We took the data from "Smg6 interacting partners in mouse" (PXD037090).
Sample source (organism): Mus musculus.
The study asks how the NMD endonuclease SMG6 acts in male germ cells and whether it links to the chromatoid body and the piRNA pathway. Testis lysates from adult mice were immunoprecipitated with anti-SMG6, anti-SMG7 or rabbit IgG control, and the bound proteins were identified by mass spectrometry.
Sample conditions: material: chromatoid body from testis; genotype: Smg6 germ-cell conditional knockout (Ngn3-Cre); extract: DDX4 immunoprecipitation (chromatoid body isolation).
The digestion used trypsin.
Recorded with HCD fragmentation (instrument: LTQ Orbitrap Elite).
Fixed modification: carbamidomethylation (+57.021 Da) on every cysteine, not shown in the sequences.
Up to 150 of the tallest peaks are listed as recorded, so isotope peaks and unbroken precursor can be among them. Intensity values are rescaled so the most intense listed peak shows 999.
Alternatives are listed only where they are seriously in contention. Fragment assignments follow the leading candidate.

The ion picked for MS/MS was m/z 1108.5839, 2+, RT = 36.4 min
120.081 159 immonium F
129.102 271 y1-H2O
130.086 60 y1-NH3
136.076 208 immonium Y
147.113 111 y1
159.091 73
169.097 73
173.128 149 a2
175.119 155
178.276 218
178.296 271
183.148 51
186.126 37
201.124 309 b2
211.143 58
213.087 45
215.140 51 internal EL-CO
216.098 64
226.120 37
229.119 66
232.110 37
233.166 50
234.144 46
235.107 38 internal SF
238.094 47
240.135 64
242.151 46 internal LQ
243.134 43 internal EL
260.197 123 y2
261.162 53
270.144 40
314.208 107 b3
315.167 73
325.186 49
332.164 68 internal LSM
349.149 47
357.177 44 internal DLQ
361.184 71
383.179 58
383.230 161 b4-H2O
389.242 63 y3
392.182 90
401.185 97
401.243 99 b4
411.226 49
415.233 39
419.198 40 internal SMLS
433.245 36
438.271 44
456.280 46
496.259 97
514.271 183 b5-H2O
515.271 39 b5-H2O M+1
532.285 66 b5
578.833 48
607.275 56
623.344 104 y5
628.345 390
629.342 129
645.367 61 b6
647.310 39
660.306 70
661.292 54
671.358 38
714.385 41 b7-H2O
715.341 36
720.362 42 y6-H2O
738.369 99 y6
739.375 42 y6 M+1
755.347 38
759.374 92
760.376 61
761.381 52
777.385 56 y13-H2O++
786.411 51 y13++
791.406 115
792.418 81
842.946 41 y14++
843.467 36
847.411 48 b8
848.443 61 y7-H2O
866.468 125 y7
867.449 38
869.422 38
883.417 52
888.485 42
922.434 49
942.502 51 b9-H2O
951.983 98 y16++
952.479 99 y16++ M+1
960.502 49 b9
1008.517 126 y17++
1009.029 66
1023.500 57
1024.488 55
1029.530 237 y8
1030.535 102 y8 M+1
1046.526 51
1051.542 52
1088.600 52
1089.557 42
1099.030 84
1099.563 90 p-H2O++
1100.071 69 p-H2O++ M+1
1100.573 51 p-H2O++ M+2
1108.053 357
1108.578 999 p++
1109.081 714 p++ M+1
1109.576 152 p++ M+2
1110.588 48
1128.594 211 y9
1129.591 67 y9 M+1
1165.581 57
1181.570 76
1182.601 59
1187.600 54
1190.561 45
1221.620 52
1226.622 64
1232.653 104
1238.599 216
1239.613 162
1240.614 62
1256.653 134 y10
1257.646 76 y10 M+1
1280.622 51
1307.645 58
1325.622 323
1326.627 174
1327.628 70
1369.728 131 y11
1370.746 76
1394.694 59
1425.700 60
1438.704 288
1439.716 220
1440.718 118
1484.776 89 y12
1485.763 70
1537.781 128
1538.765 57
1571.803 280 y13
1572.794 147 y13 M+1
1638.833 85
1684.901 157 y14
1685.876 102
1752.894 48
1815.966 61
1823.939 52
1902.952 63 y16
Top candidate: SLLSMLSDLQVYKDSFELK
ID confidence: 0.99
Modified residues: none
Monoisotopic mass: 2215.1446 Da
Explained intensity: 49%
Protein's organism: Mus musculus
Probably co-isolated: DLYANTVLSGGTTMYPGIADR/2 at m/z 1108.04, with y1 175.119, b2 229.119, y3 361.184, b3 392.182, y6 628.345, y7 791.406, y9 1023.500, y11 1181.570, y13 1325.622, y14 1438.704, y15 1537.781